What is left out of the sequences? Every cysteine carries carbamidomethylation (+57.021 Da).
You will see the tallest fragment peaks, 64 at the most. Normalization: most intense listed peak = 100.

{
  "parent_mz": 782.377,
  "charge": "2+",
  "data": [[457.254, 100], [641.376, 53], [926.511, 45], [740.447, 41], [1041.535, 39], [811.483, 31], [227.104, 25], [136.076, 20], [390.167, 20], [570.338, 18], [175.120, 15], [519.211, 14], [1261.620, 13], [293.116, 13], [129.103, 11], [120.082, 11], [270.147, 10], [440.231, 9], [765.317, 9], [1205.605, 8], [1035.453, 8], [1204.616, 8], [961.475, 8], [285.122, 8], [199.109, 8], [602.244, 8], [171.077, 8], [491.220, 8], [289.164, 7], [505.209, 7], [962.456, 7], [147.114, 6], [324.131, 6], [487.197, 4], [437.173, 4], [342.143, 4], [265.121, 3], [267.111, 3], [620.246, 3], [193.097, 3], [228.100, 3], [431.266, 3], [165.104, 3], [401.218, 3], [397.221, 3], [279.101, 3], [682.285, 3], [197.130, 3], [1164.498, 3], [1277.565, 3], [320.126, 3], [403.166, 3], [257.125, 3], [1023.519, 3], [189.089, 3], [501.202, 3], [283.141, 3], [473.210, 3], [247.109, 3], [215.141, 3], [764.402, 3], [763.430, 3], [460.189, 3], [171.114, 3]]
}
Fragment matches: 136.076 = imm Y | 171.077 = internal ST-H2O | 171.114 = internal AV | 175.120 = y1 | 189.089 = internal ST | 279.101 = internal YD | 283.141 = internal PAGG | 285.122 = b4-H2O | 289.164 = y3 | 342.143 = b5-H2O | 440.231 = y5-NH3 | 457.254 = y5 | 505.209 = b6-H2O | 570.338 = y6 | 641.376 = y7 | 740.447 = y8 | 811.483 = y9 | 926.511 = y10 | 1023.519 = y11-H2O | 1041.535 = y11 | 1204.616 = y12 | 1261.620 = y13
Peptide call: GGSTGYDN[+0.9840]AVALPAGGR
Probability: 0.99
Lower-ranked matches: -
Modifications: deamidation on N8
Elemental formula: C65H102N20O25
Calculated mass: 1562.7325 Da
Matched intensity: 64%
Bonds covered: 11 of 16
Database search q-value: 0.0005

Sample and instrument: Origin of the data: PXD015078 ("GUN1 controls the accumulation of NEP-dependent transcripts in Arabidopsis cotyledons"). The sample comes from Arabidopsis thaliana. Sample conditions: strain: Col-0; genotype: wild type; material: seedlings (cotyledons); treatment: none (no lincomycin); time: 6 days after sowing; extract: soluble protein fraction. Peptides were generated by digestion with trypsin. Spectrometer: Q Exactive.